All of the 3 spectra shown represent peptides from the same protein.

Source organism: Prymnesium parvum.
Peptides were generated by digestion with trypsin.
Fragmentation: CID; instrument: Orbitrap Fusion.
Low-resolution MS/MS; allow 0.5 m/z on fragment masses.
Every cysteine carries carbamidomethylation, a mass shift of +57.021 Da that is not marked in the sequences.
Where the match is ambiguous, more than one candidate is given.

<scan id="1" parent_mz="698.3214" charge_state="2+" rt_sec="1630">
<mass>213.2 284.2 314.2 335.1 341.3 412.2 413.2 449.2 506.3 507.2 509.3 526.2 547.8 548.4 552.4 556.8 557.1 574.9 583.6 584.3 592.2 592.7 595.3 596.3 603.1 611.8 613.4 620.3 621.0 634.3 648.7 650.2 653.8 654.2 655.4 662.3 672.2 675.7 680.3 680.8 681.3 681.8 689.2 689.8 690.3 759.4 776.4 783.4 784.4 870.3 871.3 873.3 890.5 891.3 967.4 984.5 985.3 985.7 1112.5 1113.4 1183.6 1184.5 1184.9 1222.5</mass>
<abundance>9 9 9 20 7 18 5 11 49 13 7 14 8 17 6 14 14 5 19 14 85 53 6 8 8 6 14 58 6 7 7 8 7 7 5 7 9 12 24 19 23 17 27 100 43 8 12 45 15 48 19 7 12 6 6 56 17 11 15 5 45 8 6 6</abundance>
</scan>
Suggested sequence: VIAQNSYNGNCR
Estimated confidence: confident
Peak labels:
ion	m/z
y2	335.1
y3	449.2
y4	506.3
y5	620.3
y6	783.4
y7	870.3
y8	984.5
y9	1112.5
y9++	557.1
y10	1183.6
y10++	592.2
b2	213.2
b3	284.2
b4	412.2
b5	526.2
b6	613.4
b7	776.4
b8	890.5
y8-NH3	967.4
y9-H2O++	547.8
b5-NH3	509.3
b6-H2O	595.3
b6-NH3	596.3
b7-NH3	759.4
precursor-H2O++	689.8
b4 M+1	413.2
y4 M+1	507.2
y6 M+1	784.4
y7 M+1	871.3
b8 M+1	891.3
y8 M+1	985.3
y9 M+1	1113.4
y10 M+1	1184.5

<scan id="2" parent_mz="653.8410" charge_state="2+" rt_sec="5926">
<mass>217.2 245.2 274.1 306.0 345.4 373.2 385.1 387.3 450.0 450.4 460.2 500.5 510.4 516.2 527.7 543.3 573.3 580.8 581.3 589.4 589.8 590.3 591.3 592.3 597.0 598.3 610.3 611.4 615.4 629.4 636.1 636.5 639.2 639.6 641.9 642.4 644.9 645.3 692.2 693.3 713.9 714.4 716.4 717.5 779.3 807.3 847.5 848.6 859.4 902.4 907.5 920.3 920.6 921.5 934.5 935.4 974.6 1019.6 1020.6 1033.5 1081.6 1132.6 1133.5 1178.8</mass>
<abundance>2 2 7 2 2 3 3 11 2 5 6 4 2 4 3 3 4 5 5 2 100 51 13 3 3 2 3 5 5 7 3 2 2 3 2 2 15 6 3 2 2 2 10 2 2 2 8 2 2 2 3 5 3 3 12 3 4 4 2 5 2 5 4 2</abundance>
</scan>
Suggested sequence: GAPFSMTDIIVR
Estimated confidence: confident
Peak labels:
ion	m/z
y2	274.1
y3	387.3
y4	500.5
y5	615.4
y6	716.4
y7	847.5
y8	934.5
y9	1081.6
y10++	589.8
b4	373.2
b5	460.2
b8	807.3
b10	1033.5
b11	1132.6
y5-NH3	598.3
b6-H2O	573.3
b9-H2O	902.4
precursor-H2O++	644.9
y6 M+1	717.5
y7 M+1	848.6
y8 M+1	935.4
b11 M+1	1133.5

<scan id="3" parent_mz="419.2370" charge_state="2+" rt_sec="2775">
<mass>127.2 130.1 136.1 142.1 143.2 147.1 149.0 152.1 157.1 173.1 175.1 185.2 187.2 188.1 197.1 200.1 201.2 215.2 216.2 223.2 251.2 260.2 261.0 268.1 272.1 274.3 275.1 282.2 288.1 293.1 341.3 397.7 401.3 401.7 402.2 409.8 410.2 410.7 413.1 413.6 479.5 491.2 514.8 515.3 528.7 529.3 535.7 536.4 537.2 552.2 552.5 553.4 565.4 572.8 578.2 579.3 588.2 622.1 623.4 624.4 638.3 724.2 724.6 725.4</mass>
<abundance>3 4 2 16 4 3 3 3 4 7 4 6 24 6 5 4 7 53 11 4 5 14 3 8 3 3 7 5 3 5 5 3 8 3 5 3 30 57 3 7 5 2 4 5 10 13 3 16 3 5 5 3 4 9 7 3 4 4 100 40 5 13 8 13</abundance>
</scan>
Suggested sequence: ITAYELK
Estimated confidence: confident
Peak labels:
ion	m/z
y1	147.1
y2	260.2
y5	623.4
y6	724.2
b2	215.2
b5	578.2
y1-NH3	130.1
b2-H2O	197.1
a2	187.2
precursor-H2O++	410.7
imm. Y	136.1
b5 M+1	579.3
y5 M+1	624.4

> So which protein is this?
Fibronectin type-III domain-containing protein (AB1Y20_019659, A0AB34JV90).